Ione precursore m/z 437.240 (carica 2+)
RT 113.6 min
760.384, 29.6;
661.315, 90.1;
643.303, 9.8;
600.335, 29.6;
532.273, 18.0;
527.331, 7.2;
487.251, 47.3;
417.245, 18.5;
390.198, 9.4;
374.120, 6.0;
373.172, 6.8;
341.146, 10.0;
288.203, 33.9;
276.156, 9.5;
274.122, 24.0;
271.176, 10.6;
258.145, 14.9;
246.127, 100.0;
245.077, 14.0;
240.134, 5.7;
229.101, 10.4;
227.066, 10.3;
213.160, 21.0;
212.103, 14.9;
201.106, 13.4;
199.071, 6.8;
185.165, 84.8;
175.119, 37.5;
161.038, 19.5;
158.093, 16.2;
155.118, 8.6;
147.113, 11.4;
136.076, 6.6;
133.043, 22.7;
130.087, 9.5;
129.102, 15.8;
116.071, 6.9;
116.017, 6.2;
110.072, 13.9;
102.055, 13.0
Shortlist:
1) LVEDELR (90%)
Chemical formula: C37H64N10O14; Calculated monoisotopic mass: 872.4603 Da; Matched intensity: 49%; Protein: Major antigen (Bma-lfi-1.2, A0A4E9EQ38); Residues: 1117-1123; Protein's organism: Brugia malayi; Neutral mass: 872.465 Da; Order not shown by the fragments: none
Peak assignments: 102.055 [imm E] | 158.093 [y1-NH3] | 175.119 [y1] | 185.165 [a2] | 213.160 [b2] | 227.066 [int ED-H2O] | 245.077 [int ED] | 271.176 [y2-NH3] | 288.203 [y2] | 374.120 [int EDE] | 417.245 [y3] | 532.273 [y4] | 643.303 [y5-H2O] | 661.315 [y5] | 760.384 [y6]

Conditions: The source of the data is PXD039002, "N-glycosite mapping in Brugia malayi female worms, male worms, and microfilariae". Organism(s): Brugia malayi. Worm lysis in SDS/DTT, FASP trypsin digestion, optional Fbs1-GYR N-glycopeptide enrichment, PNGase F deglycosylation in 18O water; nanoLC C18 (Aurora 25 cm) 180 min gradient, Q Exactive, top-10 stepped-energy HCD, technical triplicates. Enzyme used for proteolysis: trypsin. Spectra were acquired on Q Exactive.